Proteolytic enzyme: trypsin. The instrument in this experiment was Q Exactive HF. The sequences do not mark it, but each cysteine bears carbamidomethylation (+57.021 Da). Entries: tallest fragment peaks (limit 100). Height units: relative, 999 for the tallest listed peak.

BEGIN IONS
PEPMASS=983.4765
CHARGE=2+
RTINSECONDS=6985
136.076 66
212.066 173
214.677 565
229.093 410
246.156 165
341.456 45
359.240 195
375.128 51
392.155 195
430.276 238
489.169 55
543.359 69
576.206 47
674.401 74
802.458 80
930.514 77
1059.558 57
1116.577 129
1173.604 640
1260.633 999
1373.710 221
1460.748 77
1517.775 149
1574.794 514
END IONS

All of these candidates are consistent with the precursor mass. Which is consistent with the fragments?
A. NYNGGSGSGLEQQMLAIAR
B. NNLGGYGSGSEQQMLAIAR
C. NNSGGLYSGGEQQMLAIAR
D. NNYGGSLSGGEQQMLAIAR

Answer: D
b and y ions matched in the spectrum: 13 for A, 9 for B, 12 for C and 17 for D.

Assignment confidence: secure, 99%
Assigned peaks: 246.16 (y2 +AR); 359.24 (y3 +I); 430.28 (y4 +A); 543.36 (y5 +L); 674.40 (y6 +M); 802.46 (y7 +Q); 930.51 (y8 +Q); 1059.56 (y9 +E); 1116.58 (y10 +G); 1173.60 (y11 +G); 1260.63 (y12 +S); 1373.71 (y13 +L); 1460.75 (y14 +S); 1517.78 (y15 +G); 1574.79 (y16 +G); 229.09 (b2 +NN); 392.16 (b3 +Y); 212.07 (b2-NH3); 375.13 (b3-NH3); 489.17 (b5-NH3); 576.21 (b6-NH3); 136.08 (imm. Y)